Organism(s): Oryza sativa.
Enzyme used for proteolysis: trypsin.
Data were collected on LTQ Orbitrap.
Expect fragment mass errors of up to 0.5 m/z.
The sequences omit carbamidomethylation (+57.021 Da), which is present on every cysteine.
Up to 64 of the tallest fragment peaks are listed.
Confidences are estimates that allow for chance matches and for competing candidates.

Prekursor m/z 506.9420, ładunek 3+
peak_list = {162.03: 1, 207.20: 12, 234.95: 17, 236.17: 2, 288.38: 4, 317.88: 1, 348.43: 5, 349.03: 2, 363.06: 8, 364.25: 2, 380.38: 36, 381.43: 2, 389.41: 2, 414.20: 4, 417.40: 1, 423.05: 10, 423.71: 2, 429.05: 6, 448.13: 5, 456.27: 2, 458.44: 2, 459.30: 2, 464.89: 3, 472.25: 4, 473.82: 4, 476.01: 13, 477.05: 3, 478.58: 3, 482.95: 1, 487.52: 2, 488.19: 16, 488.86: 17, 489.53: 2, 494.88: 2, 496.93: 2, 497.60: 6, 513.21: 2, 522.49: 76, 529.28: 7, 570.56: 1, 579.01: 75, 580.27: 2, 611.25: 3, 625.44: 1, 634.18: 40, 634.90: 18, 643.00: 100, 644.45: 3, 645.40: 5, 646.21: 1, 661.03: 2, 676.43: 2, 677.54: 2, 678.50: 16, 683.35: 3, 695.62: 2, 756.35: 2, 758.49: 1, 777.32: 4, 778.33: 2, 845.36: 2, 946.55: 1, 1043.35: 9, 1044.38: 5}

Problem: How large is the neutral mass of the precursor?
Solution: 1517.804 Da, i.e. (m/z − 1.00728) × 3.

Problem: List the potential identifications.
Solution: YAQIPTSFGHELR [confident, 99%]

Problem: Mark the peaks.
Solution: 234.95 -> b2, 363.06 -> b3, 364.25 -> b3 13C, 414.20 -> y7-H2O 2+, 423.05 -> y7 2+, 448.13 -> a4, 473.82 -> y8 2+, 476.01 -> b4, 477.05 -> b4 13C, 522.49 -> y9 2+, 579.01 -> y10 2+, 611.25 -> y5, 634.18 -> y11-H2O 2+ or y11-NH3 2+, 643.00 -> y11 2+, 678.50 -> y12 2+, 845.36 -> y7, 1043.35 -> y9, 1044.38 -> y9 13C